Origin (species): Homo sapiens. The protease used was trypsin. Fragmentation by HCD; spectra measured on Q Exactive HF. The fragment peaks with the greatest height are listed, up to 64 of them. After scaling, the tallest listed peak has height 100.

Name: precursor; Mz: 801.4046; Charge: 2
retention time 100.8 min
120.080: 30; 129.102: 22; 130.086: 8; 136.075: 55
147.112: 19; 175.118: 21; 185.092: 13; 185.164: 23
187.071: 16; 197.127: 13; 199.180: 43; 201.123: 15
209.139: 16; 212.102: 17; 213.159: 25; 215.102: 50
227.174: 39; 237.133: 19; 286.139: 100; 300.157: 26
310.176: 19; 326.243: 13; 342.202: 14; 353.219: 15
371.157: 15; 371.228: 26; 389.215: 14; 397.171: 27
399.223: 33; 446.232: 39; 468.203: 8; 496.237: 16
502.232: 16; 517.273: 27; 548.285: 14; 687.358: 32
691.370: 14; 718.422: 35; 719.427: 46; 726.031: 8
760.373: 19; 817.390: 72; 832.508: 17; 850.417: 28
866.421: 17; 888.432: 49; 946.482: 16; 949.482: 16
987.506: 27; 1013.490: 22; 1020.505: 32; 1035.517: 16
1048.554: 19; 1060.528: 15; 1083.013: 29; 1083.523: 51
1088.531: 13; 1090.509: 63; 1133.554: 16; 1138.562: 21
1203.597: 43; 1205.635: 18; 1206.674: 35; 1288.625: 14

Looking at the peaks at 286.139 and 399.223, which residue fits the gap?
Subtraction gives 113.084, which matches the residue mass of leucine or isoleucine (L/I) (113.084).

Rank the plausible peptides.
VDAILCVAGGWAGGNAK - 90%

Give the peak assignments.
y1 147.11, y4 389.22, y5 446.23, y6 517.27, y8 760.37, y9 817.39, y10 888.43, y11 987.51, y12 1090.51, y13 1203.60, b2 215.10, b3 286.14, b4 399.22, y1-H2O 129.10, y1-NH3 130.09, y2-NH3 201.12, b12-H2O 1138.56, a4 371.23, internal DAI 300.16

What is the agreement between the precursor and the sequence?
Calculated m/z: 801.4089; error: -5.3 ppm.

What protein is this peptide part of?
Dihydropteridine reductase (QDPR, P09417), residues 80 to 96.